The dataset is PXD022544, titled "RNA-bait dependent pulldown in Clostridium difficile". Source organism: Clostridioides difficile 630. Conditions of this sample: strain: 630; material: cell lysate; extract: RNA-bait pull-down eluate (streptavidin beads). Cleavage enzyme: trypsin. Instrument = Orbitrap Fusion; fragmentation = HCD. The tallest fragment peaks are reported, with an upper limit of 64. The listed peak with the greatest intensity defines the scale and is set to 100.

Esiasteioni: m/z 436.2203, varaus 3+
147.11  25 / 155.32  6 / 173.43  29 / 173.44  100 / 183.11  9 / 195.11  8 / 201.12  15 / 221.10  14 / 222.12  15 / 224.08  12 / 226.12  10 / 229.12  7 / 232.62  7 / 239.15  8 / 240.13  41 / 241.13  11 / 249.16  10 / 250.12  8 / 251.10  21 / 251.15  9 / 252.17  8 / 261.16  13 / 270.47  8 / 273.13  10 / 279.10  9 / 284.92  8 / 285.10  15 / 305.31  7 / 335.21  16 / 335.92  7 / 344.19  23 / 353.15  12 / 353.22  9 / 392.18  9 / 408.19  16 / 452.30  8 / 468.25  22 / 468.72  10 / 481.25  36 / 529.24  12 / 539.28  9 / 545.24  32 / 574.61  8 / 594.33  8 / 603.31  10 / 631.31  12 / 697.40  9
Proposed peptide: EKLDYIHM[Oxidation]NK
How sure: high, 99%
Calculated monoisotopic mass: 1305.6387 Da
Precursor error: +0.3 ppm
Share of listed intensity explained: 40%
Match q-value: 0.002
Protein: Farnesyl diphosphate synthase (ispA, Q18B64)
Position in protein: 172-181
Protein's organism: Clostridioides difficile
Measured neutral mass: 1305.639 Da
Ions assigned: 147.11 y1 +K, 261.16 y2 +N, 408.19 y3 +M[Oxidation], 545.24 y4 +H, 273.13 y4^2, 468.72 y7^2 +DYI, 344.19 y3-CH4SO, 481.25 y4-CH4SO, 241.13 y4-CH4SO^2, 240.13 b2-H2O, 353.22 b3-H2O, 468.25 b4-H2O, 631.31 b5-H2O, 392.18 internal-LDY, 529.24 internal-DYIH